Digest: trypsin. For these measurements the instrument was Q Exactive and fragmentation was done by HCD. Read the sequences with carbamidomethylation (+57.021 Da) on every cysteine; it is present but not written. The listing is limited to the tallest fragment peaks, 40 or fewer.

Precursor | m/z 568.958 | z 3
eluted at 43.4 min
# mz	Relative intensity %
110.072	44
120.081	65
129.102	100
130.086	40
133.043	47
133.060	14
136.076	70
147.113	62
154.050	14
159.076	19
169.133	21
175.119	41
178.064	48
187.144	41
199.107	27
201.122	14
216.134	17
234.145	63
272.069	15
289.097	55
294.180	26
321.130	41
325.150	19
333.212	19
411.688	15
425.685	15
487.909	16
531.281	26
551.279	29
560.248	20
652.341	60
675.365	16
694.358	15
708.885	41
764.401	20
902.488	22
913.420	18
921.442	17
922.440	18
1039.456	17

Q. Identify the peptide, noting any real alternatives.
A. CQLLETERDNLVSK
Estimated confidence: 0.99

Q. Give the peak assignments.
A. 129.102 [y1-H2O] | 130.086 [y1-NH3] | 133.043 [a1] | 147.113 [y1] | 216.134 [y2-H2O] | 234.145 [y2] | 272.069 [b2-NH3] | 289.097 [b2] | 333.212 [y3] | 531.281 [y9++] | 652.341 [y11++] | 675.365 [y6] | 708.885 [y12++] | 764.401 [y13-NH3++]

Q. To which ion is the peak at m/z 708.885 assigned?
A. The m/z 708.885 peak is y12++, meaning the last 12 residues (LLETERDNLVSK), charge 2+.

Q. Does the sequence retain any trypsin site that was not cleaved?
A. Number missed: 1, directly after R8.

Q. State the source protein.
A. Hyaluronan mediated motility receptor (Hmmr, Q00547), residues 293 to 306.

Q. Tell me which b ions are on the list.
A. b2.